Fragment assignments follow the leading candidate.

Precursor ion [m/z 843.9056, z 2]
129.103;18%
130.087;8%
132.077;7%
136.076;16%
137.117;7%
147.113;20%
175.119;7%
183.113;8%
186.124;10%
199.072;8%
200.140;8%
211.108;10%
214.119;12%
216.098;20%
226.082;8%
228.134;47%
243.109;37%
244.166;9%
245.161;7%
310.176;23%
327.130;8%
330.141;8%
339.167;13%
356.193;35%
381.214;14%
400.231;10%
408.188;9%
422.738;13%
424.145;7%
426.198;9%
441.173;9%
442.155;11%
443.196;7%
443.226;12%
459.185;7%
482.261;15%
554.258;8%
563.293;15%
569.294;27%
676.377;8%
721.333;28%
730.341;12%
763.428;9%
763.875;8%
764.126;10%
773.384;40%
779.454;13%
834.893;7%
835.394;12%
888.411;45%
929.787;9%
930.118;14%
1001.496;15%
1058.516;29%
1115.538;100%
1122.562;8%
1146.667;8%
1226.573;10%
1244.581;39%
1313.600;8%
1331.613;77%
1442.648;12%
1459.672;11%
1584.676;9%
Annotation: 147.113 -> y1 | 310.176 -> y2 | 381.214 -> y3 | 482.261 -> y4 | 569.294 -> y5 | 773.384 -> y7 | 888.411 -> y8 | 1001.496 -> y9 | 1058.516 -> y10 | 1115.538 -> y11 | 1244.581 -> y12 | 1331.613 -> y13 | 1459.672 -> y14 | 730.341 -> y14 2+ | 228.134 -> b2 | 356.193 -> b3 | 443.226 -> b4 | 129.103 -> y1-H2O | 130.087 -> y1-NH3 | 1226.573 -> y12-H2O | 1313.600 -> y13-H2O | 1442.648 -> y14-NH3 | 721.333 -> y14-H2O 2+ | 211.108 -> b2-NH3 | 339.167 -> b3-NH3 | 426.198 -> b4-NH3 | 554.258 -> b5-H2O | 200.140 -> a2 | 834.893 -> precursor-H2O 2+ | 835.394 -> precursor-NH3 2+ | 216.098 -> internal QS | 243.109 -> internal NQ | 330.141 -> internal NQS | 459.185 -> internal NQSE | 136.076 -> imm Y
Match: INQSEGGLDGFSTAYK
Probability correct: 0.99
Mods: none | Formula: C73H111N19O27 | Intensity explained: 75% | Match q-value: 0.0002 | Neutral mass: 1685.797 Da | Order taken from the database: I1-N2, G10-F11

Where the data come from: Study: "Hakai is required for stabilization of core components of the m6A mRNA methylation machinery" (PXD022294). This one is from Drosophila melanogaster. Conditions of this sample: strain: S2R+; material: cells; silac mix: Hakai knockdown (heavy) vs lacZ control knockdown (light), forward. Cleaved with trypsin. The instrument in this experiment was Q Exactive Plus; ions were fragmented by HCD.